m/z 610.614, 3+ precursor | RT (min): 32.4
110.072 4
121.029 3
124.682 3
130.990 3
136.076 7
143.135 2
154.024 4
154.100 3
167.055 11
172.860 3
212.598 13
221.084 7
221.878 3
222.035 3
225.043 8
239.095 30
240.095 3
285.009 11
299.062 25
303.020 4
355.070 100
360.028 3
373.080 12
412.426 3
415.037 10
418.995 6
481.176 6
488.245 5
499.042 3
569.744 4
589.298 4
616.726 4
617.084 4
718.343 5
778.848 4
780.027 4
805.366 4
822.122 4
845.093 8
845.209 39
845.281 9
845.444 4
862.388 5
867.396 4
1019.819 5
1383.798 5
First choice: TRGGSTSYGTGSETESPR [very likely]
Molecular formula: C72H116N24O32
Monoisotopic mass: 1828.8187 Da
Bonds covered: 6 of 17
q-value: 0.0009
Species: Homo sapiens
Measured neutral mass: 1828.820 Da
Residues whose order the peaks leave open: T1-G9, E15-R18
Peak assignments: 136.076 imm Y; 488.245 y4; 589.298 y5; 718.343 y6; 805.366 y7; 862.388 y8; 867.396 b9

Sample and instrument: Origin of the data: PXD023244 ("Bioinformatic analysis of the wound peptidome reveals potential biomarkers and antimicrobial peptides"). The origin of the sample is Homo sapiens. The study characterizes the low molecular weight peptidome of human wound fluids (sterile acute drainage fluid after mastectomy, and dressing fluid from non-infected and infected facial skin graft wounds) to find biomarkers and antimicrobial peptides. The sample: material: wound fluid; method: Q Exactive HF-X, label free, data-dependent acquisition. Digestion enzyme: none used.